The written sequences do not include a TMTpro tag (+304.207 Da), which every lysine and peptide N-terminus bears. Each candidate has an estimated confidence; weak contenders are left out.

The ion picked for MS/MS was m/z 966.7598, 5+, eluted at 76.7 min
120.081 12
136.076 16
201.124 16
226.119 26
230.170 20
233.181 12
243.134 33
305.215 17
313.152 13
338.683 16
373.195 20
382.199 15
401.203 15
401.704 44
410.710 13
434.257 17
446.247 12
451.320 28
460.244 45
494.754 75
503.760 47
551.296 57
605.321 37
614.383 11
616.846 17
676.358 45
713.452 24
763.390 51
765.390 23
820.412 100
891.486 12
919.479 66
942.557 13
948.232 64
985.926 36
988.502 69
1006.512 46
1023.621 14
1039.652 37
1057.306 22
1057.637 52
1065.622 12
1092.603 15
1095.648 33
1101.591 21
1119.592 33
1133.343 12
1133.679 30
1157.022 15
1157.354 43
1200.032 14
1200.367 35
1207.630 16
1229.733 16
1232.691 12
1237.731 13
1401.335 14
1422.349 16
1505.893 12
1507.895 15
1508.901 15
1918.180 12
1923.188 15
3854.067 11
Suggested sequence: EGNASGVSLLEALDTILPPTRPTDKPLRLPLQDVYK 99%
Elemental formula: C199[13C]21H365N49[15N]6O64 | Calculated monoisotopic mass: 4828.7524 Da | Precursor mass error: +2.1 ppm | Explained intensity: 63% | Cleavages seen: 20 of 35 | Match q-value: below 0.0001 | Protein: Elongation factor 1-alpha 2 (EEF1A2, Q05639) | Position in protein: 220-255 | Residues the ladder does not order: G2-N3, P18-D24, K25-D33
Ions assigned: 136.076 is imm(Y); 201.124 is int SL; 243.134 is int LE; 305.215 is intact tag; 401.203 is int ALDT; 434.257 is b1; 451.320 is y1; 605.321 is b3; 614.383 is y2; 676.358 is b4; 713.452 is y3; 763.390 is b5; 820.412 is b6; 891.486 is a7; 919.479 is b7; 948.232 is y19^3; 985.926 is y20^3; 988.502 is b8-18; 1006.512 is b8; 1023.621 is y21^3; 1039.652 is y12^2; 1057.306 is y22^3; 1057.637 is y22^3 13C; 1095.648 is y23^3; 1101.591 is b9-18; 1119.592 is b9; 1133.343 is y24^3; 1133.679 is y24^3 13C; 1157.022 is y25^3; 1157.354 is y25^3 13C; 1200.032 is y26^3; 1200.367 is y26^3 13C; 1232.691 is b10; 1237.731 is y27^3

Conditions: The sample is from Homo sapiens. Sample details: strain: LNCaP; material: nuclear lysate. Digestion enzyme: trypsin. Data were collected with HCD fragmentation on Orbitrap Exploris 480.